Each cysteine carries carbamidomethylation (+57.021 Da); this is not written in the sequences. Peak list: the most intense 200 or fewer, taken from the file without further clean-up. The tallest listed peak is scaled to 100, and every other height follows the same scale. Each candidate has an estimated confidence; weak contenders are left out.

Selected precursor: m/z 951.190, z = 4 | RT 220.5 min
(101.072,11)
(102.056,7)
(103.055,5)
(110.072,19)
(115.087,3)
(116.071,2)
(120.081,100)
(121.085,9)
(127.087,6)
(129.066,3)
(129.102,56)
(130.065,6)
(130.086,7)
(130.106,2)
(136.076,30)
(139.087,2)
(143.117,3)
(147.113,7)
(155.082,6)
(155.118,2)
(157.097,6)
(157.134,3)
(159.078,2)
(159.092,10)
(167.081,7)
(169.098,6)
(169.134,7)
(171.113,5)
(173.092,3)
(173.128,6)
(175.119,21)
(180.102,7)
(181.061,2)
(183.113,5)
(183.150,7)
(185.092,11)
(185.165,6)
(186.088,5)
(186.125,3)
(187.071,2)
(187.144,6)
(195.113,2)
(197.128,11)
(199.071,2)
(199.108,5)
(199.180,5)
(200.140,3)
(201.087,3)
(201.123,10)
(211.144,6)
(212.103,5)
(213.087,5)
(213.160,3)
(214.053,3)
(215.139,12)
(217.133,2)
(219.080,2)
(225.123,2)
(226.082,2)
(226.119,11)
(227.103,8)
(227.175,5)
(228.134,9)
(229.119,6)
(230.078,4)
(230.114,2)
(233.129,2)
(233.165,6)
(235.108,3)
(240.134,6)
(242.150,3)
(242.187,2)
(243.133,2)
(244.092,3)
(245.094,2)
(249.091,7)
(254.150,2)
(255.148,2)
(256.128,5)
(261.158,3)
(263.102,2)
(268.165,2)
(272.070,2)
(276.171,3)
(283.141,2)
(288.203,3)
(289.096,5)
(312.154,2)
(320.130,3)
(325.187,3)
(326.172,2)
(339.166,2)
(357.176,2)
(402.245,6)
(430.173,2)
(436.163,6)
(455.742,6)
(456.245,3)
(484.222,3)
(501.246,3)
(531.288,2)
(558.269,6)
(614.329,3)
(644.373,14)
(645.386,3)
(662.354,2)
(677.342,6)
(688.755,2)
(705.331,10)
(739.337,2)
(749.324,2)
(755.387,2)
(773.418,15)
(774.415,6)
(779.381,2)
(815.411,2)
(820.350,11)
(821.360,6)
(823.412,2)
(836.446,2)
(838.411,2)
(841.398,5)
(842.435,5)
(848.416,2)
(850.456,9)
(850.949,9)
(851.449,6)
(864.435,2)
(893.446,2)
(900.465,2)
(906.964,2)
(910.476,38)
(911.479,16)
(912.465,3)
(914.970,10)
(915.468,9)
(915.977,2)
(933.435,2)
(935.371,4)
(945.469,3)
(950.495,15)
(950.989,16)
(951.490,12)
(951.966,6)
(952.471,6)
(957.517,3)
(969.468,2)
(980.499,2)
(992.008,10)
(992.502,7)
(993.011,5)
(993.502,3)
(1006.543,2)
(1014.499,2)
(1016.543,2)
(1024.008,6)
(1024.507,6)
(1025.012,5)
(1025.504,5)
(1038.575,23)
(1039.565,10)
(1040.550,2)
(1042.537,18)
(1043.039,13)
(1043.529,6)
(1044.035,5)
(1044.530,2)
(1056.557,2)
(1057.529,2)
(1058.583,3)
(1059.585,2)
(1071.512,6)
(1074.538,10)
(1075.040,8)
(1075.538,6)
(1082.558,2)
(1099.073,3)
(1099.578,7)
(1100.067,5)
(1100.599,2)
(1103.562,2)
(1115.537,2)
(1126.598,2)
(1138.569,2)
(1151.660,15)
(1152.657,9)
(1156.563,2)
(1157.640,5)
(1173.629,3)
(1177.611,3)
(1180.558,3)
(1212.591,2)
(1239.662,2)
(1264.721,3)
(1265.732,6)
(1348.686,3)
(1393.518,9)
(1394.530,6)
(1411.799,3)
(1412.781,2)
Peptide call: QNFKGFDDNNDDFLTMAECQFIIKHELENLR, probability 0.90
Theoretical neutral mass: 3800.7563 Da; Explained intensity: 35%; Taxon: Homo sapiens; Residues whose order the peaks leave open: Q1-A17, C19-Q20
Assigned peaks: a1 at 101.072, immonium E at 102.056, immonium H at 110.072, immonium F at 120.081, immonium F iso1 at 121.085, y1 at 175.119, b2-17 at 226.082, y2 at 288.203, internal LEN-18 at 339.166, internal LEN at 357.176, y3 at 402.245, internal CQF at 436.163, y7^2 at 455.742, y7^2 iso1 at 456.245, b4-17 at 501.246, y4 at 531.288, b5-17 at 558.269, y5 at 644.373, b6-17 at 705.331, y6 at 773.418, y6 iso1 at 774.415, b7-17 at 820.350, b7-17 iso1 at 821.360, y13^2 at 850.456, y7-17 at 893.446, y7 at 910.476, y7 iso1 at 911.479, y14^2 at 914.970, y14^2 iso1 at 915.468, y14^2 iso2 at 915.977, b8-17 at 935.371, y8 at 1038.575, y17-18^2 at 1057.529, y9 at 1151.660, y9 iso1 at 1152.657, y10 at 1264.721, b12-17 at 1393.518, b12-17 iso1 at 1394.530, y11 at 1411.799

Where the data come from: Sample organism: Homo sapiens. The proteins underwent trypsin digestion. The technique used to fragment the peptides was HCD.